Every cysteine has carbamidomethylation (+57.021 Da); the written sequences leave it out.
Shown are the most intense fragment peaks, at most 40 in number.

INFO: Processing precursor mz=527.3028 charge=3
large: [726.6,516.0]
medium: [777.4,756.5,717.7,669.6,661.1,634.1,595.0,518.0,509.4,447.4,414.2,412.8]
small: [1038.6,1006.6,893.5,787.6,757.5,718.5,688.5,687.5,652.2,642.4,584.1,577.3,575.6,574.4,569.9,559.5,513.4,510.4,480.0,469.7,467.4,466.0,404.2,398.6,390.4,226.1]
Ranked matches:
  KNALFLHNEVPGIK (99%)
Modified residues: none | Calculated mass: 1578.8882 Da | Error: -1.0 ppm | Share of listed intensity explained: 65% | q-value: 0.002 | Measured neutral mass: 1578.887 Da | Cleavage: one end was not made by the enzyme | Order not shown by the fragments: P11-G12, I13-K14
Ion assignments: {"b2-NH3": 226.1, "b7²⁺": 412.8, "y4": 414.2, "y8²⁺": 447.4, "b8²⁺": 469.7, "y5": 513.4, "b5": 574.4, "y10²⁺": 577.3, "b10²⁺": 584.1, "y11²⁺": 634.1, "y6": 642.4, "b12²⁺": 661.1, "y12²⁺": 669.6, "b6": 687.5, "b13²⁺ or y13-H2O²⁺": 717.7, "y13²⁺": 726.6, "y7": 756.5, "y7 M+1": 757.5, "y8": 893.5, "y9": 1006.6}

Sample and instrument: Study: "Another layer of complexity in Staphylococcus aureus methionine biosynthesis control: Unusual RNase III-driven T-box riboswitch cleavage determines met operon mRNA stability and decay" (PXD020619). The sample is from Staphylococcus aureus subsp. aureus str. Newman. Conditions of this sample: strain: Newman; material: cells; medium: chemically defined medium without methionine; treatment: methionine addition after methionine deprivation; dose: 10 mM methionine. Protein cleavage by trypsin. Fragment masses are of low resolution, good to about 0.5 m/z.